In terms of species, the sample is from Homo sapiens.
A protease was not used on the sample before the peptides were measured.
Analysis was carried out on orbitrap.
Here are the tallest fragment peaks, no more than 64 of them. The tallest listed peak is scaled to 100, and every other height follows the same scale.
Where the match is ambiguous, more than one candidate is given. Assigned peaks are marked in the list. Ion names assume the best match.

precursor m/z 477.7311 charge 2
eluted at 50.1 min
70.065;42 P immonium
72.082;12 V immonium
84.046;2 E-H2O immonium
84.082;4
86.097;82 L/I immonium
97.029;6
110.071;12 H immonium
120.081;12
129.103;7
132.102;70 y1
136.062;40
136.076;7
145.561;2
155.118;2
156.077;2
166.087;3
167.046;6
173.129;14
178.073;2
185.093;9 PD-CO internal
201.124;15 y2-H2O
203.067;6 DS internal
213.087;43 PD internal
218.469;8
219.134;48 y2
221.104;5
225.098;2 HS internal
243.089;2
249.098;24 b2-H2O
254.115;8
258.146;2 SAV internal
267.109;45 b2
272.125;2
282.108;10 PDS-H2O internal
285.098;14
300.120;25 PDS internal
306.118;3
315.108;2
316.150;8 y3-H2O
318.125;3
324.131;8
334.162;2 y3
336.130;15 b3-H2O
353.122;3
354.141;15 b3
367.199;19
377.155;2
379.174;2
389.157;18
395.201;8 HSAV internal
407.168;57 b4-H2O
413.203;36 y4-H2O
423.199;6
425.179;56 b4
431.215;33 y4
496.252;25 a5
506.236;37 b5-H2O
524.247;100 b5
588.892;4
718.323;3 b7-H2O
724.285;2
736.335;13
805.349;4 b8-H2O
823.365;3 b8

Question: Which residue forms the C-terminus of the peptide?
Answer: It is leucine or isoleucine (L/I).

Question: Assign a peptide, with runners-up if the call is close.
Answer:
1. EHSAVPDSL: 99%

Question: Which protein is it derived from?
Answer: Sterol regulatory element-binding protein 2 (SREBF2, Q12772), residues 750 to 758.

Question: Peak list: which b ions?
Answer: b2, b3, b4, b5 and b8.

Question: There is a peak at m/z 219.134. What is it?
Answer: Ion: y2. m/z: 219.134. Corresponds to the last 2 residues (SL), charge 1+.

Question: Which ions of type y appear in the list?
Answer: y1, y2, y3 and y4.